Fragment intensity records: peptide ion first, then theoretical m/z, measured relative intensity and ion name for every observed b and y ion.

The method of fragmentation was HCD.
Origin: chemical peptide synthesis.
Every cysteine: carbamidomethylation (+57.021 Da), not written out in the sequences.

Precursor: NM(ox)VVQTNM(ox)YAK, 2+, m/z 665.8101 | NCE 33
147.113	51	y1
218.150	52	y2
262.086	999	b2
361.154	375	b3
381.213	52	y3
436.203	6	y7(2+)
460.222	64	b4
485.737	9	y8(2+)
528.249	42	y4
588.281	13	b5
608.789	9	y10(2+)
642.292	83	y5
689.329	17	b6
743.339	199	y6
871.398	291	y7
950.407	8	b8
970.466	404	y8
1069.535	216	y9

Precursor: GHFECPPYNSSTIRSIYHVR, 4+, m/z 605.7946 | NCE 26
175.119	62	y1
195.088	39	b2
316.118	31	b5(2+)
342.156	34	b3
364.645	253	b6(2+)
413.171	261	b7(2+)
471.199	33	b4
494.703	39	b8(2+)
522.309	28	y8(2+)
574.310	31	y4
597.316	461	y15(3+)
616.349	190	y10(2+)
631.229	608	b5
650.660	26	y16(3+)
659.865	394	y11(2+)
716.886	999	y12(2+)
728.282	179	b6
798.418	357	y13(2+)
846.944	371	y14(2+)
895.471	109	y15(2+)

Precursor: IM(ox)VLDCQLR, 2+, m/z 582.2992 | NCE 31
175.119	55	y1
261.127	333	b2
288.203	24	y2
360.195	187	b3
402.705	5	y6(2+)
416.262	25	y3
452.239	8	y7(2+)
473.279	14	b4
525.757	45	y8(2+)
576.292	191	y4
588.306	5	b5
691.319	314	y5
804.403	582	y6
903.472	999	y7
1050.507	85	y8

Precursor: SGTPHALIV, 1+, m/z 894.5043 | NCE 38
246.108	220	b3
480.220	662	b5
551.257	999	b6
664.341	245	b7

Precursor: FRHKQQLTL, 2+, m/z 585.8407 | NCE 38
132.102	176	y1
233.150	650	y2
304.177	999	b2
349.198	892	b5(2+)
413.228	931	b6(2+)
441.236	935	b3
469.770	425	b7(2+)
520.293	234	b8(2+)
569.331	978	b4
697.389	731	b5
825.448	647	b6